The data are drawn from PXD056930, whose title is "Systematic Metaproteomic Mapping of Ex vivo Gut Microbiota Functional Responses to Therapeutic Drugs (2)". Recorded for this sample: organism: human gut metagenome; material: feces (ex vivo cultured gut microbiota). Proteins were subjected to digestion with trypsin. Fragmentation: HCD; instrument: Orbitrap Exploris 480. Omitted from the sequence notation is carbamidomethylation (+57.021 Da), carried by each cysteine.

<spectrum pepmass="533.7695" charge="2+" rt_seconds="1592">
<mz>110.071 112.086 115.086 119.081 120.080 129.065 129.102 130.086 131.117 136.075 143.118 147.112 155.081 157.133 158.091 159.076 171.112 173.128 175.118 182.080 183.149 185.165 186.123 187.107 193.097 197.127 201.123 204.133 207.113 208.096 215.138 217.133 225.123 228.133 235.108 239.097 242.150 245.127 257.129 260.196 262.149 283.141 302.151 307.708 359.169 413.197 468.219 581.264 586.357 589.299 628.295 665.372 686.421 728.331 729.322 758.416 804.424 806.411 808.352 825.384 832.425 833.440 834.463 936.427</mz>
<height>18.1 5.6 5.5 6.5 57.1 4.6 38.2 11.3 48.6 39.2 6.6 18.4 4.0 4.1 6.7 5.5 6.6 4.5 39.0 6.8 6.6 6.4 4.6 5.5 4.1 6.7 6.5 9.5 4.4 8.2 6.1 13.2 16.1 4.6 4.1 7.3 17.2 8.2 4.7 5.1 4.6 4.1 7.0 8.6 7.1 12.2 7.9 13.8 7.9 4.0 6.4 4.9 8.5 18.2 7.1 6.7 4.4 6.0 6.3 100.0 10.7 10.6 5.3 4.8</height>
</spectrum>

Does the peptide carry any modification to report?
None.

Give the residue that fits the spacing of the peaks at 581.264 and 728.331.
The match is phenylalanine (F): gap 147.067, residue mass 147.068.

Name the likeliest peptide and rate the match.
1) LQPFNYER (0.90)
2) LQPFNEYR (0.10)
More than one sequence is compatible with the scan.

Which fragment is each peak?
112.086 immonium R-NH3
120.080 immonium F
136.075 immonium Y
158.091 y1-NH3
175.118 y1
217.133 PF-CO internal
225.123 b2-NH3
242.150 b2
245.127 PF internal
359.169 PFN internal
413.197 y6 2+
468.219 y7-H2O 2+
581.264 y4
728.331 y5
808.352 y6-NH3
825.384 y6
936.427 y7-NH3